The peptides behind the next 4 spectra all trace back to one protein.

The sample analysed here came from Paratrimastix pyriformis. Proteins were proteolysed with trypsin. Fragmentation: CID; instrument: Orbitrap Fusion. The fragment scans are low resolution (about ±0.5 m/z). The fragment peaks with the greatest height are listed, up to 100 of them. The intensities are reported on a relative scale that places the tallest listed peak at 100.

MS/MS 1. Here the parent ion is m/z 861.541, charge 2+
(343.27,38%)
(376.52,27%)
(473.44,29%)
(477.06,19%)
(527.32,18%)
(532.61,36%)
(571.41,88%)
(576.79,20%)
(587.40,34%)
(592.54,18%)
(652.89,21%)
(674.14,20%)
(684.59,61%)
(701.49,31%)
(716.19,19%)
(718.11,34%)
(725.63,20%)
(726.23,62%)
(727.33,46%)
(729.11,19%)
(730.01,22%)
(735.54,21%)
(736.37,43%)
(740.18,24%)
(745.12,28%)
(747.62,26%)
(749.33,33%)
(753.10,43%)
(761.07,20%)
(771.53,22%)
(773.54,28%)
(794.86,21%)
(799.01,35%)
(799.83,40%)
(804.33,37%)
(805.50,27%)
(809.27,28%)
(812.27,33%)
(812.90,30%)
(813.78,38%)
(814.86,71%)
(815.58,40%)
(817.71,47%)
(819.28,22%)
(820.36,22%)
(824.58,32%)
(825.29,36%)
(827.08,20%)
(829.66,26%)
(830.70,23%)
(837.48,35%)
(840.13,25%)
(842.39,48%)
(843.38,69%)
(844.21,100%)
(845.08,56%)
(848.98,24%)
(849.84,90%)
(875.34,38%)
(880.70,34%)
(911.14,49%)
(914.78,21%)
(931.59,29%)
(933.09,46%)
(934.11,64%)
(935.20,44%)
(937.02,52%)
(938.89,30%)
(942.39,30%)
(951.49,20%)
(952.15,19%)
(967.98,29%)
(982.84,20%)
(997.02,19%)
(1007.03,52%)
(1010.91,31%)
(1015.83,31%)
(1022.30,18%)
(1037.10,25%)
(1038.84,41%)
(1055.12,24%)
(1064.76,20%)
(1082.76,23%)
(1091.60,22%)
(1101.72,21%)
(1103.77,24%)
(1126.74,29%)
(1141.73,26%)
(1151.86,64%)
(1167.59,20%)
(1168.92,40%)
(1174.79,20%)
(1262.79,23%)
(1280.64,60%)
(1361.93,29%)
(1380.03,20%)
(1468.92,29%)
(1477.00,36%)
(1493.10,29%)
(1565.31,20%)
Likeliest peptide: (+229.16)-IVELPVALALLDAR (secure)
Labelled peaks: 587.40 y5, 771.53 y7 +LA, 842.39 y8 +A, 1038.84 y10 +PV, 1151.86 y11 +L, 1280.64 y12 +E, 1380.03 y13 +V, 343.27 b1 +(+229.16)-I, 571.41 b3 +VE, 684.59 b4 +L, 880.70 b6 +PV, 951.49 b7 +A, 1064.76 b8 +L, 1361.93 b11 +ALL, 1477.00 b12 +D, 1262.79 y12-H2O

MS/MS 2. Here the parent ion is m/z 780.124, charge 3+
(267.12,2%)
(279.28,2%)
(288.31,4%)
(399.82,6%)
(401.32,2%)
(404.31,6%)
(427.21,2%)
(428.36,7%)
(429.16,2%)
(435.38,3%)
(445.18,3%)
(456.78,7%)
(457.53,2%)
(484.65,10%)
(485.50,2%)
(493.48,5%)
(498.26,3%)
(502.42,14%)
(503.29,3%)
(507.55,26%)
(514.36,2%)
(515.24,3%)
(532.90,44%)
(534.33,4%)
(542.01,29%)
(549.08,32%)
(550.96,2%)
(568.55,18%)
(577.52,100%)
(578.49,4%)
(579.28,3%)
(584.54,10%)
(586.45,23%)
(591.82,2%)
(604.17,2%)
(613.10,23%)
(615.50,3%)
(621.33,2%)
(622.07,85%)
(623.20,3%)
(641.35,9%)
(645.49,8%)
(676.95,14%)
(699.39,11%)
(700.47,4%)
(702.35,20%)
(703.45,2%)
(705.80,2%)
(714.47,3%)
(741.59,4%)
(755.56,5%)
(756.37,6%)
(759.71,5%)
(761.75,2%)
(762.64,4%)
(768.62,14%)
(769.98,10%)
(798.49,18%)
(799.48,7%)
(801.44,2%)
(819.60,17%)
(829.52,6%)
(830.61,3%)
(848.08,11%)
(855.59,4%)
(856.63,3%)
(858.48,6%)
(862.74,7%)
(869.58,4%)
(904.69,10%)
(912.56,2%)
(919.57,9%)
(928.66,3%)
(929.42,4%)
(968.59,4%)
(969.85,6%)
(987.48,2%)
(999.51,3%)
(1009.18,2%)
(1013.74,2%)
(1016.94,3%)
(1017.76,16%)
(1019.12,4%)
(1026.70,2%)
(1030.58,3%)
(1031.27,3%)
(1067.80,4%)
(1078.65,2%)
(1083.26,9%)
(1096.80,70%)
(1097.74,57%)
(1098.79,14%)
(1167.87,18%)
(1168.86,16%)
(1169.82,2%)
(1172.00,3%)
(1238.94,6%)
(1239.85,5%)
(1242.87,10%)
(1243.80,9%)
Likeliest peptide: (+229.16)-AVDALVGGTSAAPAVDVLTILR (secure)
Labelled peaks: 288.31 y2 +LR, 401.32 y3 +I, 502.42 y4 +T, 615.50 y5 +L, 829.52 y7 +DV, 928.66 y8 +V, 1096.80 y10 +PA, 549.08 y10++, 1167.87 y11 +A, 584.54 y11++, 1238.94 y12 +A, 515.24 b3 +(+229.16)-AVD, 699.39 b5 +AL, 798.49 b6 +V, 855.59 b7 +G, 1013.74 b9 +GT, 507.55 b9++, 1242.87 b12 +SAA, 622.07 b12++, 568.55 b4-H2O, 577.52 b11-H2O++, 613.10 b12-H2O++, 586.45 b4 or b11++, 503.29 y4 isotope, 700.47 b5 isotope, 799.48 b6 isotope, 830.61 y7 isotope, 856.63 b7 isotope, 1097.74 y10 isotope, 1168.86 y11 isotope, 1239.85 y12 isotope, 1243.80 b12 isotope

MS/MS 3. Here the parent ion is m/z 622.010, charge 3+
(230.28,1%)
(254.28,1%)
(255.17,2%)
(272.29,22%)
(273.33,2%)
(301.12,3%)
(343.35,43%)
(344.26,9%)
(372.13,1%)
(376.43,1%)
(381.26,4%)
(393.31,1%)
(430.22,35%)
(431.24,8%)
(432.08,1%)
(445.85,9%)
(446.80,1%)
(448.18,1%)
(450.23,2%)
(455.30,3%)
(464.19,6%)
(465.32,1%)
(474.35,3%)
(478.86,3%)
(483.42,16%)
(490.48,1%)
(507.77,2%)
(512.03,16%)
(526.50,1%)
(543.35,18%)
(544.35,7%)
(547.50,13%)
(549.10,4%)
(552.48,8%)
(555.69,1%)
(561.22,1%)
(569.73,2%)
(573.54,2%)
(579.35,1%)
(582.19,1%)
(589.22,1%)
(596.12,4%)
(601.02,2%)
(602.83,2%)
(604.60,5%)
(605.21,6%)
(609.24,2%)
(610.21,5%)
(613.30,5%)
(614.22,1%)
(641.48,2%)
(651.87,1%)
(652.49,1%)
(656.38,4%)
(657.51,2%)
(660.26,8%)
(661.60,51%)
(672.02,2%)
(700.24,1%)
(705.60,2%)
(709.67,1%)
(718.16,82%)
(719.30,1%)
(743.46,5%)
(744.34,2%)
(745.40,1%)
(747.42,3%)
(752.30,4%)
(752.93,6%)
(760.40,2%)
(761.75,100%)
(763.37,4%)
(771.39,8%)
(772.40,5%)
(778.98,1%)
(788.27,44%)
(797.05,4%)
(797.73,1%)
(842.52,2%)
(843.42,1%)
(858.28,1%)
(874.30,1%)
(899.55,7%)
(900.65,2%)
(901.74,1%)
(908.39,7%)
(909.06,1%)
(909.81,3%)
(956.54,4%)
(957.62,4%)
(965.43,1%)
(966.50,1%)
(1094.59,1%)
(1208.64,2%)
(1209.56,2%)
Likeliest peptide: (+229.16)-YAPVTFGGADLLSAPR (secure)
Labelled peaks: 343.35 y3 +APR, 430.22 y4 +S, 543.35 y5 +L, 656.38 y6 +L, 771.39 y7 +D, 899.55 y9 +GA, 956.54 y10 +G, 478.86 y10++, 552.48 y11++ +F, 464.19 b2 +(+229.16)-YA, 660.26 b4 +PV, 908.39 b6 +TF, 483.42 b7++ +G, 512.03 b8++ +G, 547.50 b9++ +A, 661.60 b11++ +DL, 718.16 b12++ +L, 761.75 b13++ +S, 797.05 b14++ +A, 255.17 y2-NH3, 743.46 b5-H2O, 788.27 b14-H2O++, 272.29 y2 or y5++, 431.24 y4 isotope, 465.32 b2 isotope, 544.35 y5 isotope, 657.51 y6 isotope, 744.34 b5-H2O isotope, 772.40 y7 isotope, 900.65 y9 isotope

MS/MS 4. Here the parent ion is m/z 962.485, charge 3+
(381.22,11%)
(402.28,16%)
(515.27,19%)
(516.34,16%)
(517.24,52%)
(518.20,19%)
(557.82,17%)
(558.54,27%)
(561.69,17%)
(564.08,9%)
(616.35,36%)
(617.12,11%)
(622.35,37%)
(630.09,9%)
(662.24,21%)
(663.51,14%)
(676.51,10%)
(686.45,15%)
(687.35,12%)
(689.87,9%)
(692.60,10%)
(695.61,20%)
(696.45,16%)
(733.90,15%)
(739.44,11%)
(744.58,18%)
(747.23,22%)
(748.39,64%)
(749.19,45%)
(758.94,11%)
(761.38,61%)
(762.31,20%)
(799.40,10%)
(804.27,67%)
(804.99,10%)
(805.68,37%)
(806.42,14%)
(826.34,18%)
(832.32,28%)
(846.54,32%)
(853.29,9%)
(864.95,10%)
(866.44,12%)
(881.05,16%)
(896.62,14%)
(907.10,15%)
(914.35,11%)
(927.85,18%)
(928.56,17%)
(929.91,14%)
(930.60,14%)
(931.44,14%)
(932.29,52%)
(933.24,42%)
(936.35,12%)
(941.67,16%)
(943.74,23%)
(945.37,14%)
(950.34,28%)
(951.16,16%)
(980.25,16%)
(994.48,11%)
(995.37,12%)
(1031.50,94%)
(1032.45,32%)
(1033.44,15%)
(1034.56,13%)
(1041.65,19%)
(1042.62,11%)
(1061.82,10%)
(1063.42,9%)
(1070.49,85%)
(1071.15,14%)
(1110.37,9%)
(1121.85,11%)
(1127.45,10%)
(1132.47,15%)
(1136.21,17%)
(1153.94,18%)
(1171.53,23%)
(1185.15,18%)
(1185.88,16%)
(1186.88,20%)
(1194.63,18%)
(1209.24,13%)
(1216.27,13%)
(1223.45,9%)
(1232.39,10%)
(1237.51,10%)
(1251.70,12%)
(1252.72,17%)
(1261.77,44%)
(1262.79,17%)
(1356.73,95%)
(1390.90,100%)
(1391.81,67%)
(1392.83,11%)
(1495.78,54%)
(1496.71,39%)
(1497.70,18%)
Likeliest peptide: (+229.16)-VDAFVAQATEEPFGYVQGMVDQVR (secure)
Labelled peaks: 402.28 y3 +QVR, 517.24 y4 +D, 616.35 y5 +V, 747.23 y6 +M, 804.27 y7 +G, 932.29 y8 +Q, 1194.63 y10 +YV, 1251.70 y11 +G, 1495.78 y13 +PF, 748.39 y13++, 515.27 b3 +(+229.16)-VDA, 662.24 b4 +F, 761.38 b5 +V, 832.32 b6 +A, 1132.47 b9 +QAT, 1261.77 b10 +E, 1390.90 b11 +E, 744.58 b12++ +P, 846.54 b14++ +FG, 1041.65 b17++ +YVQ, 1070.49 b18++ +G, 1185.15 b20++ +MV, 927.85 y16++ or b15++, 1031.50 y9 or b8, 518.20 y4 isotope, 762.31 b5 isotope, 1262.79 b10 isotope, 1391.81 b11 isotope, 1496.71 y13 isotope

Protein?
Uncharacterized protein (PAPYR_1802, A0ABQ8US66).